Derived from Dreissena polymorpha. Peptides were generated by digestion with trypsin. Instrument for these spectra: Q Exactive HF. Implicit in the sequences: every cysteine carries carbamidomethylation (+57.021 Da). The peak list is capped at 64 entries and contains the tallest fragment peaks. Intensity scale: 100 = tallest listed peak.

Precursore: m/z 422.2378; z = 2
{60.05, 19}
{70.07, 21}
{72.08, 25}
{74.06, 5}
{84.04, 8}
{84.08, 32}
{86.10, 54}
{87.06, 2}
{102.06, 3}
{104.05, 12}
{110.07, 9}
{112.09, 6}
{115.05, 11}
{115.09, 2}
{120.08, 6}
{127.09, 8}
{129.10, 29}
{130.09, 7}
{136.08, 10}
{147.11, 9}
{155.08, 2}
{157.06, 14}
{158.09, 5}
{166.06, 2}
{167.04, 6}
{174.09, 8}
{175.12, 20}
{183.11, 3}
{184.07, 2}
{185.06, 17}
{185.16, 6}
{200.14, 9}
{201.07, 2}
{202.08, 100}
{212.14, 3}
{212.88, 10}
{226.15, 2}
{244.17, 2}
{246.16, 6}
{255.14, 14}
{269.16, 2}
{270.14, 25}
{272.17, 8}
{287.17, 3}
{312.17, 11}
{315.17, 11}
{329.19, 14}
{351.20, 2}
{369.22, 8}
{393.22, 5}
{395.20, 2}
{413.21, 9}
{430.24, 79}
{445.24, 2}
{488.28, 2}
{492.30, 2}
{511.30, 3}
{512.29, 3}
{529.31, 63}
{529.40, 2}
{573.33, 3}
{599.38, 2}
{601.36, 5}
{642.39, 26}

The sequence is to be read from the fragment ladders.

Precursor at m/z 422.2378 and 2+, hence neutral mass 842.461 Da.

Reading from the C-terminal end, the y series starts at water plus a proton (19.018):
y1 175.12: +156.10 = R
y2 272.17: +97.05 = P
y3 329.19: +57.02 = G
y4 430.24: +101.05 = T
y5 529.31: +99.07 = V
y6 642.39: +113.08 = L/I
From the last y ion to the intact peptide (MH+): 201.08 = tentatively N + S, order unknown

The b series goes from the N-terminus, and its starting value is a proton (1.007):
b2 202.08: +201.07 = tentatively N + S, order unknown
b3 315.17: +113.09 = L/I

Together the steps give [201.07]LVTGPR, with each open stretch written as its mass. L stands for leucine or isoleucine, which have the same mass.

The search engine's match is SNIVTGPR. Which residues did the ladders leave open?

Gap 201.07 -> SN (201.075)
Total: 842.461 Da calculated, 842.461 Da from the precursor.

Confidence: 99%
Peak annotations:
| m/z | ion |
|---|---|
| 175.12 | y_1 |
| 272.17 | y_2 |
| 329.19 | y_3 |
| 430.24 | y_4 |
| 529.31 | y_5 |
| 642.39 | y_6 |
| 202.08 | b_2 |
| 315.17 | b_3 |
| 158.09 | y_1-NH3 |
| 255.14 | y_2-NH3 |
| 312.17 | y_3-NH3 |
| 413.21 | y_4-NH3 |
| 511.30 | y_5-H2O |
| 512.29 | y_5-NH3 |
| 184.07 | b_2-H2O |
| 185.06 | b_2-NH3 |
| 60.05 | a_1 |
| 174.09 | a_2 |
| 287.17 | a_3 |
| 127.09 | int. GP-CO |
| 155.08 | int. GP |
| 70.07 | P immonium |
| 72.08 | V immonium |
| 74.06 | T immonium |
| 86.10 | L/I immonium |
| 87.06 | N immonium |
| 112.09 | R-NH3 immonium |